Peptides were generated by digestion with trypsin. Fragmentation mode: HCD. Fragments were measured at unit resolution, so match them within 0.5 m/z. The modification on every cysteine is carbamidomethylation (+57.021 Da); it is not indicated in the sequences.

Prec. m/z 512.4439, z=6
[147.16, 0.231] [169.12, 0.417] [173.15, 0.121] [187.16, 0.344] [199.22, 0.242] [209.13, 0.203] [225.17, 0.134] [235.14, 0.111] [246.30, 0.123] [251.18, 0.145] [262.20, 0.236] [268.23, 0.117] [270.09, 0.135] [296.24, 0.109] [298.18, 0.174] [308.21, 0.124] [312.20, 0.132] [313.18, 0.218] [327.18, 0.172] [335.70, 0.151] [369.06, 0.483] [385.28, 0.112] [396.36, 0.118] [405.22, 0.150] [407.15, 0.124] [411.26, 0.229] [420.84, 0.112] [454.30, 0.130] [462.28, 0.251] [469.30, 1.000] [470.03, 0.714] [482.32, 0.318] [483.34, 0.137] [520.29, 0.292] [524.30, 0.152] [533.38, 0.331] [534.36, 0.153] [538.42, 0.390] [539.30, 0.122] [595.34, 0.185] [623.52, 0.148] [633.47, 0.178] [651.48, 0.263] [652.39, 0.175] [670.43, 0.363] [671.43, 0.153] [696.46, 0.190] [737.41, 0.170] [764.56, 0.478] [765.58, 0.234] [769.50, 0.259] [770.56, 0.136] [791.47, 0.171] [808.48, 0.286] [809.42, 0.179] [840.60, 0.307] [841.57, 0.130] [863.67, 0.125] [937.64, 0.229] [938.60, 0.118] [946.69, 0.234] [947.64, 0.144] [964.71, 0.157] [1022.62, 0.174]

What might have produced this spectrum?
LLSHSLLVTLACHLPNDFTPAVHASLDK [firm, 99%]

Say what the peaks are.
y1 = 147.16, a2 = 199.22, y2 = 262.20, b3-H2O = 296.24, y7^2 = 385.28, y8^2 = 420.84, y4 = 462.28, y9^2 = 469.30, y5 = 533.38, y5 13C = 534.36, b5 = 538.42, b5 13C = 539.30, b6-H2O = 633.47, b6 = 651.48, y6 = 670.43, y6 13C = 671.43, b7 = 764.56, b7 13C = 765.58, y7 = 769.50, y7 13C = 770.56, y8 = 840.60, y8 13C = 841.57, b8 = 863.67, y9 = 937.64, y9 13C = 938.60, b9-H2O = 946.69, b9-H2O 13C = 947.64, b9 = 964.71

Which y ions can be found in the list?
y1, y2, y4, y5, y6, y7, y8 and y9.

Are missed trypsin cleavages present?
None.

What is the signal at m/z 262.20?
For m/z 262.20, the assignment is y2: the last 2 residues (DK), charge 1+.